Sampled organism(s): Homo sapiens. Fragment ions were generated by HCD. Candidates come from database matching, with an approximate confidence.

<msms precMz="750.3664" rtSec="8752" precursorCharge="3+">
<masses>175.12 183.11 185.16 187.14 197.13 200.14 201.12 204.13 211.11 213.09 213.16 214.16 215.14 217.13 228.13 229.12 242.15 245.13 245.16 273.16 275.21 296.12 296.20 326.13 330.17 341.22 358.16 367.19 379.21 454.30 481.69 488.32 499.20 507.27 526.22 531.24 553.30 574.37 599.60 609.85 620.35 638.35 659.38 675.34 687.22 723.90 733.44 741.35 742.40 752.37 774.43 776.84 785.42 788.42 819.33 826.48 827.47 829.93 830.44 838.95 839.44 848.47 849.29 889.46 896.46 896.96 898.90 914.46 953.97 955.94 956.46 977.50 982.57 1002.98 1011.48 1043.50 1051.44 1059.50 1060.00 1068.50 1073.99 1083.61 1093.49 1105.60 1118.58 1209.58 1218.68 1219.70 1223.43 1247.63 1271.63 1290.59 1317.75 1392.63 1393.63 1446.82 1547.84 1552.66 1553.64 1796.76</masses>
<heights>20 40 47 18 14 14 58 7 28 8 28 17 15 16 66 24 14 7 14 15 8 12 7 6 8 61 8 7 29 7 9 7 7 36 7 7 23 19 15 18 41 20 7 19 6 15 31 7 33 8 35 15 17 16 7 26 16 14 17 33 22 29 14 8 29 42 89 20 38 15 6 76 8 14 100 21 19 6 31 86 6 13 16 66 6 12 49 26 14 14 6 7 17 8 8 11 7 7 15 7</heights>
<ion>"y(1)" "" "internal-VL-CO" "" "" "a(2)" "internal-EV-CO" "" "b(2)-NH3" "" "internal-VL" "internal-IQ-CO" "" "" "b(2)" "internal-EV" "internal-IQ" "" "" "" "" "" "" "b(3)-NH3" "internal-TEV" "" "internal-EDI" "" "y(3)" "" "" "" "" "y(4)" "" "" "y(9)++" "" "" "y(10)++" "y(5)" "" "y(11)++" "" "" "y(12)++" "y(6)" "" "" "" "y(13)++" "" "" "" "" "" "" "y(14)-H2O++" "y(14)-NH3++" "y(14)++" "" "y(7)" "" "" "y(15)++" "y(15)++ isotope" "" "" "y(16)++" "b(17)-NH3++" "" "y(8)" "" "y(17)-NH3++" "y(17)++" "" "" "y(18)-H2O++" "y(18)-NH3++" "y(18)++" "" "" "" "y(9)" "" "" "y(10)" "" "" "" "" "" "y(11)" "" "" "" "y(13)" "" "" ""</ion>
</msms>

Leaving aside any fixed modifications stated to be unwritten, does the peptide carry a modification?
Modifications to report: none.

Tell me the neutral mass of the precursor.
2248.077 Da = 3 × (m/z − 1.00728).

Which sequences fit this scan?
  LNDDDETEVLKEDIIQGFR | 99%

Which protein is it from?
X-ray repair cross-complementing protein 5 (XRCC5, P13010), residues 297 to 315.

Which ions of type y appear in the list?
y1, y3, y4, y5, y6, y7, y8, y9, y10, y11, y12, y13, y14, y15, y16, y17 and y18.

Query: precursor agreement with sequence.
theoretical_mz=750.3693; error=-3.8 ppm.

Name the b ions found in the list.
b2.